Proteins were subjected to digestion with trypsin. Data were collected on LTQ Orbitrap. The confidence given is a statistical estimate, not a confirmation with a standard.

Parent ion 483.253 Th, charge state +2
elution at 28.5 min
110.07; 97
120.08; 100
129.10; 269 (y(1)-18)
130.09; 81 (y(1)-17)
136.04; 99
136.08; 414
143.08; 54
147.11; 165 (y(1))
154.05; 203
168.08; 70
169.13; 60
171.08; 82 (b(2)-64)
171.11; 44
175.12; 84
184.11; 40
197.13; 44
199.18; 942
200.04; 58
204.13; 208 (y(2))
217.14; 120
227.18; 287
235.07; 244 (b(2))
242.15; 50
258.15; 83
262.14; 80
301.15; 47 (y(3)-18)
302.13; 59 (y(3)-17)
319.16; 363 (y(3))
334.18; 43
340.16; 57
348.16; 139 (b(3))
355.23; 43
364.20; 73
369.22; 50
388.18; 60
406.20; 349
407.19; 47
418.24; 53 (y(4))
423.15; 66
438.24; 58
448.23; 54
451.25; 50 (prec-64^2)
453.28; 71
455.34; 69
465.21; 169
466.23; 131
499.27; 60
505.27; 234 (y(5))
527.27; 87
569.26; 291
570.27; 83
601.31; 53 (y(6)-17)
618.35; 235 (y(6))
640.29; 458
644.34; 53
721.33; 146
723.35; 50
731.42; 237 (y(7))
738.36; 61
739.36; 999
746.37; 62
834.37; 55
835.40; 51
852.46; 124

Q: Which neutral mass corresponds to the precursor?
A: 964.491 Da [(m/z − 1.00728) × 2].

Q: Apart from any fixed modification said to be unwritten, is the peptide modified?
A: Yes. Present: oxidation on M2.

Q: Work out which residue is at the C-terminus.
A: K (lysine).

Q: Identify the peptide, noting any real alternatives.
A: SM[Oxidation]LISVDGK (prob. 99%)
Further peaks fit a co-eluting peptide: LIVAYSGDK [z=2] - b(2) 227.18, y(2) 262.14, y(4) 406.20, y(5) 569.26, y(6) 640.29, y(7) 739.36